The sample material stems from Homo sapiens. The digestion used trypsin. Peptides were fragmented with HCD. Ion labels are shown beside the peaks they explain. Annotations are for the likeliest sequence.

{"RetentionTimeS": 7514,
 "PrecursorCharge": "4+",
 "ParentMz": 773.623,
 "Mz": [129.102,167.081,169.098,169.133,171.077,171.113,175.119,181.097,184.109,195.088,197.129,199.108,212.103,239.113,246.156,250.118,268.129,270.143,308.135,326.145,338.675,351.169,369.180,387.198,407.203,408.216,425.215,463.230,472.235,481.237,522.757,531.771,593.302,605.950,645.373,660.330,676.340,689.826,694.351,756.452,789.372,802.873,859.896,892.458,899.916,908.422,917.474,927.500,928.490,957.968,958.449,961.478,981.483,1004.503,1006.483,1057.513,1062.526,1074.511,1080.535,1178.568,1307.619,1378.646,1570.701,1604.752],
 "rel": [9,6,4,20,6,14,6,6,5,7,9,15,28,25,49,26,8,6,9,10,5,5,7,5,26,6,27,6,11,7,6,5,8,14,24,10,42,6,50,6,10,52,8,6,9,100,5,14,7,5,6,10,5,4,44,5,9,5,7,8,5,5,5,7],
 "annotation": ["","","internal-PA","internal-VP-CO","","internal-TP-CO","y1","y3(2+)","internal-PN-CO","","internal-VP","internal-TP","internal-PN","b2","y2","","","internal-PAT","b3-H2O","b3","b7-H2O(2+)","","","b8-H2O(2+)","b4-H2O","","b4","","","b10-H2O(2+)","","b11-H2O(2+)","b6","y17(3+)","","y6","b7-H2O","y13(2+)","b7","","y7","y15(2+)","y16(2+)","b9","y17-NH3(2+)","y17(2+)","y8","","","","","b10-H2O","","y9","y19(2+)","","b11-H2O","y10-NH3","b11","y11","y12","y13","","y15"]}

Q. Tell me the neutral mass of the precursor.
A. 3090.463 Da, where the mass equals 4 times (m/z − 1.00728).

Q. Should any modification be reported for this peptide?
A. Negative.

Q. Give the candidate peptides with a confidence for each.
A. THSVPATPTSTPVPNPEAESSSKEGELDAR
Confidence in the match: near certain, 99%
Runners-up: nothing close

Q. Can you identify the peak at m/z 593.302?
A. m/z: 593.302 | Ion: b6 | Description: the first 6 residues (THSVPA), charge 1+

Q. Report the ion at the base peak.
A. m/z 908.422 is identified as y17(2+), representing the last 17 residues (PNPEAESSSKEGELDAR), charge 2+.